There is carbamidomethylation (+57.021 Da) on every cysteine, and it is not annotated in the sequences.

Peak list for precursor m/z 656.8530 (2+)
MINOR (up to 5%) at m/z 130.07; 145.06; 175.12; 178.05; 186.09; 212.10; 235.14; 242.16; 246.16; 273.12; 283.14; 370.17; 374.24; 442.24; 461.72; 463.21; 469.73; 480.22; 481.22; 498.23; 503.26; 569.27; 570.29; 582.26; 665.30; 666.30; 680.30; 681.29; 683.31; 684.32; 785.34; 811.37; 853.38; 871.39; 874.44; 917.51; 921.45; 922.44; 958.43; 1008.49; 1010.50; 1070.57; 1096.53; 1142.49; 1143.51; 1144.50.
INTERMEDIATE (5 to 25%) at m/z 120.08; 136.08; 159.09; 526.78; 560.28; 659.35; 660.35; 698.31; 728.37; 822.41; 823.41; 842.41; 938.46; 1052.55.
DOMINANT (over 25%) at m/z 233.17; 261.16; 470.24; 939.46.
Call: FLIPNASQAESK[Label:13C(6)15N(2)] - 0.99
PTMs: a heavy SILAC label on K12; Elemental formula: C52[13C]6H93N13[15N]2O19; Monoisotopic mass: 1311.6914 Da; Mass error: +0.0 ppm; Bond coverage: 6 of 11; Protein match: 14-3-3 protein zeta/delta (YWHAZ, P63104)
Peak identities: y2 (242.16), y4 (442.24), y7 (728.37), y8 (842.41), y9 (939.46), y9^2+ (470.24), y10 (1052.55), y10^2+ (526.78), b2 (261.16), b3 (374.24), y9-H2O (921.45), y9-NH3 (922.44), y9-NH3^2+ (461.72), a2 (233.17), NA internal (186.09), PN internal (212.10), NAS internal (273.12), PNA internal (283.14), PNAS internal (370.17), PNASQ internal (498.23), PNASQA internal (569.27), Imm-F (120.08)

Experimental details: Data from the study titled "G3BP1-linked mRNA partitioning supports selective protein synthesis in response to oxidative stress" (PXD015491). In terms of species, the sample is from Homo sapiens. The study asks how the stress granule nucleator G3BP1 partitions mRNAs and proteins under arsenite-induced oxidative stress in prostate cancer PC-3 cells. For proteomics, APEX proximity labelling compared heavy SILAC cells expressing APEX-G3BP1 with light SILAC cells expressing empty APEX vector, with or without arsenite. Biotinylated proteins were pulled down with streptavidin and the light and heavy samples were mixed per run. Recorded for this sample: strain: PC-3; material: cells; extract: streptavidin pull-down of APEX-biotinylated proteins; silac mix: light empty-vector APEX control and heavy APEX-G3BP1. Digestion was done with trypsin. Measured on Orbitrap Fusion Lumos (HCD).